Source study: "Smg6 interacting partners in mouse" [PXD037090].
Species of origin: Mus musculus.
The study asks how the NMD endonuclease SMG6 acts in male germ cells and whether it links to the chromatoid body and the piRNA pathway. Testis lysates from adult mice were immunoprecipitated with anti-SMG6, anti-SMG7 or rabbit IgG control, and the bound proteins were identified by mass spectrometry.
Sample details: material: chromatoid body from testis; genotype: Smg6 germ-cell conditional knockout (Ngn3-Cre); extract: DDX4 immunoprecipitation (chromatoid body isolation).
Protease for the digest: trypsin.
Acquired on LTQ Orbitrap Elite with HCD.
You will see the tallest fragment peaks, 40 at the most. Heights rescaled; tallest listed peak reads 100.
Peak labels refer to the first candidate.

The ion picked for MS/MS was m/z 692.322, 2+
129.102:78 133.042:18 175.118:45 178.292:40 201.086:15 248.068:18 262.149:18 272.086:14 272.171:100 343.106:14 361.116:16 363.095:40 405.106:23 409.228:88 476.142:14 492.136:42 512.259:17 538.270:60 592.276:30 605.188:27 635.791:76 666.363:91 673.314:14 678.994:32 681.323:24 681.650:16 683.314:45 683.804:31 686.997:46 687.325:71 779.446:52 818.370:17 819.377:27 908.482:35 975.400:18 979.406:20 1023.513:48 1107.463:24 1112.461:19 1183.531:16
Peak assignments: 175.118 -> y1 +R; 272.171 -> y2 +P; 409.228 -> y3 +H; 538.270 -> y4 +E; 666.363 -> y5 +K; 779.446 -> y6 +I; 908.482 -> y7 +E; 1023.513 -> y8 +D; 512.259 -> y8 2+; 592.276 -> y9 2+ +C(cam); 635.791 -> y10 2+ +S; 201.086 -> b2 +(ac)-AS; 361.116 -> b3 +C(cam); 476.142 -> b4 +D; 605.188 -> b5 +E; 975.400 -> b8 +IKE; 1112.461 -> b9 +H; 343.106 -> b3-H2O; 683.314 -> p-H2O 2+; 683.804 -> p-NH3 2+; 248.068 -> internal SC(cam); 363.095 -> internal SC(cam)D; 405.106 -> internal C(cam)DE; 492.136 -> internal SC(cam)DE; 133.042 -> C(cam) immonium
Shortlist:
1. (ac)-ASC(cam)DEIKEHPR	99%
Molecular formula: C56H90N18O21S; Calculated monoisotopic mass: 1382.6249 Da; Share of listed intensity explained: 68%; Backbone bonds with an ion: 10 of 10; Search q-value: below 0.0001; Precursor neutral mass: 1382.629 Da; Order taken from the database: none